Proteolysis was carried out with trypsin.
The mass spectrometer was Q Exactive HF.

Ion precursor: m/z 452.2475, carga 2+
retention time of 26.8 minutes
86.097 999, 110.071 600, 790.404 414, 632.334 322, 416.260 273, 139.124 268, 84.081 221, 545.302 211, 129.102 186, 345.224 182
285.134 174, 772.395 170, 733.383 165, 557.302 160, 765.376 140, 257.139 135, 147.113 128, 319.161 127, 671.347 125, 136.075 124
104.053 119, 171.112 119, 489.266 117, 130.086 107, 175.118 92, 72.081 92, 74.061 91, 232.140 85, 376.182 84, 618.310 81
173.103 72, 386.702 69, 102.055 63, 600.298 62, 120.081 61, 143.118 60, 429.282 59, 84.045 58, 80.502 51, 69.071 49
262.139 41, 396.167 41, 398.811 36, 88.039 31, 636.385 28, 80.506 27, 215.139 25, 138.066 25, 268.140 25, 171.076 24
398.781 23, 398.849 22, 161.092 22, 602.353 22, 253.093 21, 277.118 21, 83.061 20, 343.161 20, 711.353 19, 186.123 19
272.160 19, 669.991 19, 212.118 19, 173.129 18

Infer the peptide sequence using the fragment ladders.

Charge 2+ and m/z 452.2475 put the neutral mass of the precursor at 902.480 Da.

The y series is read from the C-terminus and starts from water plus a proton (19.018):
y1 175.118: +156.100 = R
y2 232.140: +57.022 = G
y3 345.224: +113.084 = L/I
y4 416.260: +71.036 = A
y5 545.302: +129.042 = E
y6 632.334: +87.032 = S
y7 733.383: +101.049 = T
y8 790.404: +57.021 = G
Between the last y ion and the whole peptide (MH+): 113.08 = L/I

Starting from a proton (1.007), the b series reads from the N-terminus:
b2 171.112: +170.105 = a gap that may be A + V, or G + L/I (this step gives no order)
b3 272.160: +101.048 = T

Record: peptide IGTSEAIGR, matched; mass 902.482 Da, calculated. The ladders do not distinguish L from I.

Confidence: 99%
Identified fragments:
m/z 86.097: immonium L/I
m/z 790.404: y8
m/z 632.334: y6
m/z 416.260: y4
m/z 545.302: y5
m/z 345.224: y3
m/z 772.395: y8-H2O
m/z 733.383: y7
m/z 171.112: b2
m/z 175.118: y1
m/z 74.061: immonium T
m/z 232.140: y2
m/z 386.702: y8-H2O^2
m/z 102.055: immonium E
m/z 143.118: a2
m/z 84.045: immonium E-H2O
m/z 272.160: b3
Probable second peptide in the scan: HFELGGDK, 2+, precursor 451.72. Ions: y1 147.113, y2 262.139, b2 285.134, y3 319.161, y4 376.182, y5 489.266, y6 618.310, y7 765.376